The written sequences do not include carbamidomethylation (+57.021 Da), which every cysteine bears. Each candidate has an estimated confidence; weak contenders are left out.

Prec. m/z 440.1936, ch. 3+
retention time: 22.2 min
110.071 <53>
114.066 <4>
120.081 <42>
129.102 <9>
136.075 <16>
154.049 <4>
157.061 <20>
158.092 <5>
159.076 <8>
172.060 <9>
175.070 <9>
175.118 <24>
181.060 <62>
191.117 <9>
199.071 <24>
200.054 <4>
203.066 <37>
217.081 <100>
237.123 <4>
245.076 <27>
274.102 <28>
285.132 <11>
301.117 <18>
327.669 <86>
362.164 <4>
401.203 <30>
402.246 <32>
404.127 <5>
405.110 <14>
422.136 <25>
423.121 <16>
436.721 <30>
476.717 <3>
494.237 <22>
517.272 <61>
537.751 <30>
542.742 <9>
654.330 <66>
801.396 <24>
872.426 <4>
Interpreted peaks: 217.08 -> a2, 327.67 -> y5++, 654.33 -> y5, 517.27 -> y4, 110.07 -> H immonium, 120.08 -> F immonium, 203.07 -> int. SD, 402.25 -> y3, 436.72 -> y7++, 401.20 -> y6++, 537.75 -> y9++, 274.10 -> int. SDA, 245.08 -> b2, 801.40 -> y6, 175.12 -> y1, 494.24 -> y8++, 285.13 -> int. FH, 175.07 -> int. SD-CO, 158.09 -> y1-NH3
Interpretation: DESDAFHDNLR (firm)
Chemical formula: C54H79N17O22; Calculated mass: 1317.5586 Da; Intensity explained: 73%; Bond coverage: 8 of 10; Protein match: Serglycin (SRGN, P10124); Location: 124-134; Protein's organism: Homo sapiens; Residues the ladder does not order: D1-E2, N9-L10

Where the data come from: The biological source of the sample is Homo sapiens. Experimental condition: material: urine; clinical group: healthy; extract: protein fraction (ultrafiltration retentate, digested); fraction: fraction 6; method: LC-MS/MS, Q Exactive. Fragmentation by HCD.